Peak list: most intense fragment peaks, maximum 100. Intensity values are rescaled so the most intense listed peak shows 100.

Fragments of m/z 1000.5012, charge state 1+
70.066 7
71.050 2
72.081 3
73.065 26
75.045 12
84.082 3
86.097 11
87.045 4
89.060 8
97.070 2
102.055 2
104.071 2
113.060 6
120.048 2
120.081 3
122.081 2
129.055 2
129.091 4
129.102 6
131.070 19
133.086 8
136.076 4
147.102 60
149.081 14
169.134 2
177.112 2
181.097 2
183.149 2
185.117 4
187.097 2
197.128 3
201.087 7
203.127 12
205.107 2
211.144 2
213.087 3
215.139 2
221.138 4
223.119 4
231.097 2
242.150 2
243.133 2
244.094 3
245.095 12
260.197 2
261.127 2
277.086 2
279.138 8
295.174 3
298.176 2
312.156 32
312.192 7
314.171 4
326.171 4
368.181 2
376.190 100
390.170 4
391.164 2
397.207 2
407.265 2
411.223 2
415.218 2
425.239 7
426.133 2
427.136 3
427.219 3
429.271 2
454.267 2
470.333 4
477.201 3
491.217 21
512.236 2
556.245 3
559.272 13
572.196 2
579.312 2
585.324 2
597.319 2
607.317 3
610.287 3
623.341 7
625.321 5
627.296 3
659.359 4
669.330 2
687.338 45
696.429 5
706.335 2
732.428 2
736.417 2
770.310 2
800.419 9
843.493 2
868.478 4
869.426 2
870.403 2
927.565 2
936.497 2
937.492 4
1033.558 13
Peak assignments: 279.138 (y2) | 376.190 (y3) | 491.217 (y4) | 687.338 (y6) | 800.419 (y7) | 201.087 (b2) | 314.171 (b3) | 411.223 (b4) | 625.321 (b6) | 215.139 (y2-CH4SO) | 261.127 (y2-H2O) | 312.192 (y3-CH4SO) | 427.219 (y4-CH4SO) | 623.341 (y6-CH4SO) | 669.330 (y6-H2O) | 312.156 (int PVD) | 425.239 (int LPVD) | 556.245 (int PVDPM(ox)) | 70.066 (immonium P) | 72.081 (immonium V) | 86.097 (immonium L/I) | 102.055 (immonium E)
Putative IDs: {"AELPVDPM(ox)L": "high"}
Modified residues: oxidation on M8
Formula: C44H73N9O15S
Error: -0.8 ppm
Share of listed intensity explained: 43%
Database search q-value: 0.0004
Taxon: Homo sapiens
Observed mass: 999.494 Da
Residues the ladder does not order: A1-E2, M8-L9

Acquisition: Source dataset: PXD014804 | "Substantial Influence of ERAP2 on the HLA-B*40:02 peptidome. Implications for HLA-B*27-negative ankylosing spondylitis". The sample comes from Homo sapiens. Conditions of this sample: strain: HMy2.C1R transfected with HLA-B*40:02; material: B lymphoblastoid cells; extract: HLA class I-bound peptides (W6/32 immunoaffinity, acid elution). No enzymatic digestion preceded the measurement of these peptides. The instrument was Q Exactive, and the fragmentation method was HCD.